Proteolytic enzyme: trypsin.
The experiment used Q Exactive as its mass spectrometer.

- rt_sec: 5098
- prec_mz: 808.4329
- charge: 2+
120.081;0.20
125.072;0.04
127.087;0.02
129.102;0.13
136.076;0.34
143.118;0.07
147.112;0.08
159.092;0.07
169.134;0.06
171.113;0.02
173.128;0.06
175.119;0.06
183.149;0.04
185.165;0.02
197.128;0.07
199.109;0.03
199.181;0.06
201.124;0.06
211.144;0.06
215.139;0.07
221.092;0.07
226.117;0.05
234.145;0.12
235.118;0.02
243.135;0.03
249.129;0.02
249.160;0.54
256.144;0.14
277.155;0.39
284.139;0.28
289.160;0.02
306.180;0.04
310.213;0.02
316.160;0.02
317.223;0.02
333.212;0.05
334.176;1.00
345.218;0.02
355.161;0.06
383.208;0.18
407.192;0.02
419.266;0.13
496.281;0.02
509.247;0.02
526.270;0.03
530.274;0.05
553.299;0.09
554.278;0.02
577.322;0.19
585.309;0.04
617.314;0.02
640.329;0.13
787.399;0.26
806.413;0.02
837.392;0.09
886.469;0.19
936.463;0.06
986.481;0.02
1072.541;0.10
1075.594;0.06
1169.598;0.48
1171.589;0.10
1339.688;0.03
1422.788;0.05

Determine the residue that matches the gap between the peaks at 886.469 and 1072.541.
Spacing 186.072 -> tryptophan (W), residue mass 186.079.

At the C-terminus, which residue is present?
K, that is, lysine.

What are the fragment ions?
120.081 F immonium
129.102 y(1)-18
136.076 Y immonium
143.118 int(GL-28)
147.112 y(1)
159.092 W immonium
171.113 int(GL)
183.149 int(LP-28)
211.144 int(LP)
221.092 int(YG)
234.145 y(2)
249.160 a(2)
256.144 int(PW-28)
277.155 b(2)
284.139 int(PW)
306.180 a(3)
316.160 b(3)-18
333.212 y(3)
334.176 b(3)
383.208 int(PWV)
407.192 int(SGYV)
496.281 y(4)
530.274 int(PWVF)
553.299 y(5)
585.309 y(10)(2+)
640.329 y(6)
787.399 y(7)
886.469 y(8)
1072.541 y(9)
1169.598 y(10)
1339.688 y(12)

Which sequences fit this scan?
LYGLPWVFSGYVSK
Confidence: 99%

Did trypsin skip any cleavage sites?
Missed sites: 0.

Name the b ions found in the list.
b2 and b3.

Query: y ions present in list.
y1, y2, y3, y4, y5, y6, y7, y8, y9, y10 and y12.